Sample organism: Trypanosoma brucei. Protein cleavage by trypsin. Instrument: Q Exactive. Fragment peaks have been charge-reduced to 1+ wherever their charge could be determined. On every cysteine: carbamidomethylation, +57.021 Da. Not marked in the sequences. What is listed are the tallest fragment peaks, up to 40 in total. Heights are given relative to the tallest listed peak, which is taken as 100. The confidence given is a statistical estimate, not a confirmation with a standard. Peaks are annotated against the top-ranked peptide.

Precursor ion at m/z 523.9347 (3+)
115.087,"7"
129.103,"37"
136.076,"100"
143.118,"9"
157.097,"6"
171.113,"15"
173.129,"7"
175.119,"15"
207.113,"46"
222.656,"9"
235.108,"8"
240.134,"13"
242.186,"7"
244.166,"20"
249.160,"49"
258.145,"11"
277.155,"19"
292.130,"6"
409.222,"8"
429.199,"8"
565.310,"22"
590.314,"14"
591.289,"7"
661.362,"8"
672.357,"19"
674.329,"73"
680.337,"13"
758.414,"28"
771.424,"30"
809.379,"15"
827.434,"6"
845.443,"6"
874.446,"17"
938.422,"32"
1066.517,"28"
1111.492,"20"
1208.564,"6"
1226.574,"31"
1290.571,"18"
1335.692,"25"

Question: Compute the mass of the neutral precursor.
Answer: Subtract 1.00728 from the m/z and multiply the result by 3: 1568.782 Da.

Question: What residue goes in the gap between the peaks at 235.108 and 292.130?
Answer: Spacing 57.022 -> glycine (G), residue mass 57.021.

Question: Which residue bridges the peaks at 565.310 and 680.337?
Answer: A difference of 115.027 is observed; it matches aspartate (D), residue mass 115.027.

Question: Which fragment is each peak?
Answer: 175.119 is y(1)+ +R; 409.222 is y(3)+ +AY; 565.310 is y(5)+ +GV; 680.337 is y(6)+ +D; 809.379 is y(7)+ +E; 938.422 is y(8)+ +E; 1066.517 is y(9)+ +K; 1335.692 is y(12)+ +GVL; 235.108 is b(2)+ +AY; 292.130 is b(3)+ +G; 207.113 is a(2)+; 129.103 is internal-GV-CO; 143.118 is internal-VA-CO; 157.097 is internal-GV; 171.113 is internal-VA; 240.134 is internal-KE-H2O; 242.186 is internal-LK; 258.145 is internal-KE; 136.076 is Y immonium

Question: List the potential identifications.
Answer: AYGVLKEEDGVAYR
P(correct): 99%
Other possibilities: n/a

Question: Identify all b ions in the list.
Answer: b2 and b3.

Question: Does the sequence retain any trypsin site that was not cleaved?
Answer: Yes; the enzyme missed 1, after K6.